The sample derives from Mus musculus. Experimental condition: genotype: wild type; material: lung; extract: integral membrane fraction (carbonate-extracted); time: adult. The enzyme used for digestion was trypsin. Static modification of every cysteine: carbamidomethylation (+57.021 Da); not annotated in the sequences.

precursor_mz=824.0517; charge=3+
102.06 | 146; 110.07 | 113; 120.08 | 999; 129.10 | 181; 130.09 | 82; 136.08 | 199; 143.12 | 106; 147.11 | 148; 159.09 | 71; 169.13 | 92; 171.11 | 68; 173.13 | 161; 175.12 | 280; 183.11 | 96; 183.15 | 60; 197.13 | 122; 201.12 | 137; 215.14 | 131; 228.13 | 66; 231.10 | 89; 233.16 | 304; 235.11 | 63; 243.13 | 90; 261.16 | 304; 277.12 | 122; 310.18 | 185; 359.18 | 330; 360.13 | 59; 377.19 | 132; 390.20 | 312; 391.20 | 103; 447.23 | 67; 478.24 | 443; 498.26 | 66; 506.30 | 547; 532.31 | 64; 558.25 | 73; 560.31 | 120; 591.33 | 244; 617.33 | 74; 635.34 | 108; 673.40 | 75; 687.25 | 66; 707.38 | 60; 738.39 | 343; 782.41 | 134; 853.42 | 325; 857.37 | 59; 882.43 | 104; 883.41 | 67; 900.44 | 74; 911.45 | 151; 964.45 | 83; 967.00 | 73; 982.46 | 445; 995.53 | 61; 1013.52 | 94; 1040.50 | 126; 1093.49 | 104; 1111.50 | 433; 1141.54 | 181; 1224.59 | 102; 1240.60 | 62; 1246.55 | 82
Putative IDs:
  IFELGLGDDDGNLEEDFITW(ox)R - 0.90
Elemental formula: C110H160N26O39; Calculated monoisotopic mass: 2469.1336 Da; Precursor error: -0.1 ppm; Explained intensity: 62%; Cleavages seen: 12 of 20; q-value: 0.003; Observed mass: 2469.133 Da
Ion assignments: 102.06 imm. E; 120.08 imm. F; 143.12 int LG-CO; 159.09 imm. W; 171.11 int LG; 175.12 y1; 197.13 int IT-H2O; 215.14 int IT; 228.13 int NL; 233.16 a2; 243.13 int EL; 261.16 b2; 277.12 int FE; 359.18 y2-H2O; 377.19 y2; 390.20 b3; 447.23 int FELG; 478.24 y3; 532.31 a5; 560.31 b5; 591.33 y4; 738.39 y5; 853.42 y6; 964.45 y7-H2O; 982.46 y7; 1093.49 y8-H2O; 1111.50 y8; 1224.59 y9; 1246.55 b12